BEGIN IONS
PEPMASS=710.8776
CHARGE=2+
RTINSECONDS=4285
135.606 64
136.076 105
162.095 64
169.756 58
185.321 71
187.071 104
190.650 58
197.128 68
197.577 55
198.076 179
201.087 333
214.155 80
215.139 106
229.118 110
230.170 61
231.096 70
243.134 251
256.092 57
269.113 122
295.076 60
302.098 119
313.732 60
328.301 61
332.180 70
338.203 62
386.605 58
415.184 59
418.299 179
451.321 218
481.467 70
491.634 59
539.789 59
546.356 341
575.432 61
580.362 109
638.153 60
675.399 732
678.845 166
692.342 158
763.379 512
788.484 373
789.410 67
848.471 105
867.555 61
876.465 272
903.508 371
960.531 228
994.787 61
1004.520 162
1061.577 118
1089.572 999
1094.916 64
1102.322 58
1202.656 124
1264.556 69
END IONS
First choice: (tmtpro)-LQELDGELEA
Conf.: 0.99
Runners-up: none in contention
Formula: C55[13C]7H102N12[15N]2O23
Theoretical neutral mass: 1419.7418 Da
Error: -0.8 ppm
Explained intensity: 55%
Bond coverage: 8 of 9
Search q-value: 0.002
Protein: Stalled ribosome sensor GCN1 (Gcn1, E9PVA8)
Protein's organism: Mus musculus
Peptide ends: one end was not made by the enzyme
Order not shown by the fragments: E9-A10
Peak assignments: b7 1089.572; b3 675.399; b4 788.484; b5 903.508; b2 546.356; y2-H2O 201.087; internal EL 243.134; b6 960.531; b1 418.299; b8 1202.656; internal DGE 302.098; a7 1061.577; internal LD 229.118; internal EL-CO 215.139; internal GE 187.071; y3 332.180; internal ELDG 415.184

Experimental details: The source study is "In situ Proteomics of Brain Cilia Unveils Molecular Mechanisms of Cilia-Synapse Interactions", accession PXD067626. The sample originates from Mus musculus. Conditions of this sample: extract: streptavidin-enriched biotinylated proteins; fraction: fraction 1. The protein sample was treated with trypsin for digestion. How were the ions fragmented? By HCD.